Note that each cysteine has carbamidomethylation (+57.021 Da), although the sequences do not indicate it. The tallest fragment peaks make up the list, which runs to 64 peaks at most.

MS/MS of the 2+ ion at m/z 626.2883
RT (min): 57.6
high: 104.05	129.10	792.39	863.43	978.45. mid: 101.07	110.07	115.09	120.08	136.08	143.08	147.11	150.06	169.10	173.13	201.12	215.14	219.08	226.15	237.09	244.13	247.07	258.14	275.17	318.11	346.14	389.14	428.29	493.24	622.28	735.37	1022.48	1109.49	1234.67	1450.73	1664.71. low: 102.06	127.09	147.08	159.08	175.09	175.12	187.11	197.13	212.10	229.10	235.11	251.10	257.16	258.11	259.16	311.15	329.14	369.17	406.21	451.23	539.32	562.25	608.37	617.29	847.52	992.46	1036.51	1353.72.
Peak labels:
- y1, 147.11
- y2, 275.17
- y3, 406.21
- y4, 493.24
- y5, 622.28
- y6, 735.37
- y7, 792.39
- y8, 863.43
- y9, 978.45
- y10, 1109.49
- b2, 143.08
- b4, 389.14
- y1-H2O, 129.10
- y2-H2O, 257.16
- y2-NH3, 258.14
- a2, 115.09
- int. SM, 219.08
- int. MD, 247.07
- int. AMD, 318.11
- immonium E, 102.06
- immonium M, 104.05
Match: AAMDAGLESMQK - 99%
PTMs: none
Molecular formula: C50H86N14O19S2
Observed mass: 1250.562 Da
Residues the ladder does not order: none

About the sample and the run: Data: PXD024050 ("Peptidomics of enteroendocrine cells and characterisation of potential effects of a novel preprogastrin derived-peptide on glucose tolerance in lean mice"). Sample from Mus musculus. Was there a digestion step? No, the peptides were measured without protease treatment. Spectrometer: Q Exactive.